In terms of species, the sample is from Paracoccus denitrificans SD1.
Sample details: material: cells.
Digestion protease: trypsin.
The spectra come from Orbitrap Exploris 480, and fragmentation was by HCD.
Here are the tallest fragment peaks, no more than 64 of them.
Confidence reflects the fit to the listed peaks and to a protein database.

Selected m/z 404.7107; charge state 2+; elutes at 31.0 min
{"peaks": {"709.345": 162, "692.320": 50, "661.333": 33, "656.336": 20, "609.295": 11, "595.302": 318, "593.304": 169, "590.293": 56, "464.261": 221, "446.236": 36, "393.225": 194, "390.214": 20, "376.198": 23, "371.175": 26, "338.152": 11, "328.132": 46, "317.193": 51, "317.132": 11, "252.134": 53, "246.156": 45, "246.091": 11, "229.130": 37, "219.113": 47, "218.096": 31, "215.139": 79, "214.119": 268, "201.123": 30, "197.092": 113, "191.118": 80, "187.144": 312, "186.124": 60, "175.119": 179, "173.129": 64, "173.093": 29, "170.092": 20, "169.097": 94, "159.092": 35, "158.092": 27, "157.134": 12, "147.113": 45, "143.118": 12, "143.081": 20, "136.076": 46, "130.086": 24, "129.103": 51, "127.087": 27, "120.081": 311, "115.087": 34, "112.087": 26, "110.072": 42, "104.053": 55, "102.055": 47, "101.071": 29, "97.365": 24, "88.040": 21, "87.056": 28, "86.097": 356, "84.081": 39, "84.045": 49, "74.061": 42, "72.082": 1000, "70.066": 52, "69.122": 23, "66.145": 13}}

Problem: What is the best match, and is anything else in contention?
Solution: {"VNMAFAR": 0.99}

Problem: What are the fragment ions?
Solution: 72.082 imm(V), 87.056 imm(N), 104.053 imm(M), 112.087 imm(R-NH3), 120.081 imm(F), 158.092 y1-NH3, 175.119 y1, 186.124 a2, 191.118 AF-CO internal, 197.092 b2-NH3, 214.119 b2, 218.096 NM-CO internal, 219.113 AF internal, 229.130 y2-NH3, 246.091 NM internal, 246.156 y2, 328.132 b3-NH3, 376.198 y3-NH3, 393.225 y3, 464.261 y4, 595.302 y5, 692.320 y6-NH3, 709.345 y6

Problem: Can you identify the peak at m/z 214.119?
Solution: The signal at m/z 214.119 corresponds to b2, namely the first 2 residues (VN), charge 1+.

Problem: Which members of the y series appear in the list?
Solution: y1, y2, y3, y4, y5 and y6.

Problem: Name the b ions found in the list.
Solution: b2.

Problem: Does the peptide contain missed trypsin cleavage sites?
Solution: It has none.